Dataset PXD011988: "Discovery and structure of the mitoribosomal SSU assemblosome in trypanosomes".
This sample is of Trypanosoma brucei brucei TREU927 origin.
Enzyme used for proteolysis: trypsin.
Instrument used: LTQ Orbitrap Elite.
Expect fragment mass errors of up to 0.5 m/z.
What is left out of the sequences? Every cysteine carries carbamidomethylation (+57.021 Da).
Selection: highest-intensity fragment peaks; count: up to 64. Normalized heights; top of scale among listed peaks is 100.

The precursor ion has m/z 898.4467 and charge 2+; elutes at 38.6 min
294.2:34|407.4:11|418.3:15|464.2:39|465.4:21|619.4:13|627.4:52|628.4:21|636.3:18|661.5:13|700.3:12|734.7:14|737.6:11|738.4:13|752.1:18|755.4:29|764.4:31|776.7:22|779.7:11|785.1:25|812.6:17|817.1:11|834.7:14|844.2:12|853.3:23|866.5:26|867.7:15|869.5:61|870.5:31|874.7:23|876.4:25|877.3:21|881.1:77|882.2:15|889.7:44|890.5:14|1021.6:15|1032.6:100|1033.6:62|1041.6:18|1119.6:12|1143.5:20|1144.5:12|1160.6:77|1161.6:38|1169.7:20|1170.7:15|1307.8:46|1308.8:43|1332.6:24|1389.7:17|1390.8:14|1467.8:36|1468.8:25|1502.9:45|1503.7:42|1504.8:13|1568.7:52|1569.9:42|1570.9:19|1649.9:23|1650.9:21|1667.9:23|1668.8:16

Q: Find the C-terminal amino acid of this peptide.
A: Lysine (K)

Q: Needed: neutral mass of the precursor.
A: The neutral mass is 1794.879 Da, from (m/z − 1.00728) × 2.

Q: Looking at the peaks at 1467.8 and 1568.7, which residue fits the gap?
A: Gap: 100.9 | Match: threonine (T) | Residue mass: 101.0

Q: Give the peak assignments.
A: 294.2 [y2] | 407.4 [y3] | 464.2 [y4] | 627.4 [y5] | 755.4 [y6] | 869.5 [y7] | 1032.6 [y8] | 1160.6 [y9] | 1307.8 [y10] | 1467.8 [y11] | 1568.7 [y12] | 785.1 [y12^2] | 1667.9 [y13] | 834.7 [y13^2] | 636.3 [b5] | 764.4 [b6] | 1041.6 [b8] | 1169.7 [b9] | 1332.6 [b10] | 1389.7 [b11] | 1502.9 [b12] | 752.1 [b12^2] | 738.4 [y6-NH3] | 619.4 [b5-NH3] | 889.7 [precursor-H2O^2] | 628.4 [y5 iso1] | 870.5 [y7 iso1] | 1033.6 [y8 iso1] | 1161.6 [y9 iso1] | 1170.7 [b9 iso1] | 1308.8 [y10 iso1] | 1390.8 [b11 iso1] | 1468.8 [y11 iso1] | 1503.7 [b12 iso1] | 1569.9 [y12 iso1] | 1668.8 [y13 iso1]

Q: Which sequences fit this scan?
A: KVTCFQYNQYGLFK (confidence 0.99)

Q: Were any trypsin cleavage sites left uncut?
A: 1 missed: after K1.